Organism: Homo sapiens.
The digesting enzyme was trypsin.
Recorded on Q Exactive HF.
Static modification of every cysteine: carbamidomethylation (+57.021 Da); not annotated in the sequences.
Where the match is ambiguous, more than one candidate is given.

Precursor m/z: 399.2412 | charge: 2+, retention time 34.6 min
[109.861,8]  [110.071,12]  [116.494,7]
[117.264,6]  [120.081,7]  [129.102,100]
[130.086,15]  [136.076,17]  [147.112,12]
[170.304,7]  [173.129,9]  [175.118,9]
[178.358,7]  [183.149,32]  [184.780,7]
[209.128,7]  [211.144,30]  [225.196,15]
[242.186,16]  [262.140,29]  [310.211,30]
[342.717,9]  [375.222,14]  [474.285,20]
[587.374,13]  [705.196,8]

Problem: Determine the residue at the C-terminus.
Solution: K, lysine.

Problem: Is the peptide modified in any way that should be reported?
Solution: Yes, cyclisation to pyroglutamate on the N-terminus.

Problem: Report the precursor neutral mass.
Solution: The value is 796.468 Da, the product of (m/z − 1.00728) and 2.

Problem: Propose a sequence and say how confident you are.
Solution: (-17.03)-QVIVIDK
Conf.: firm

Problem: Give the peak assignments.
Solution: 129.10 is y1-H2O, 130.09 is y1-NH3, 147.11 is y1, 262.14 is y2, 375.22 is y3, 474.29 is y4, 587.37 is y5

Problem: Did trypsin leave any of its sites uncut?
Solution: Zero missed sites.

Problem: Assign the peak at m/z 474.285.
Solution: The peak at m/z 474.285 is y4: the last 4 residues (VIDK), charge 1+.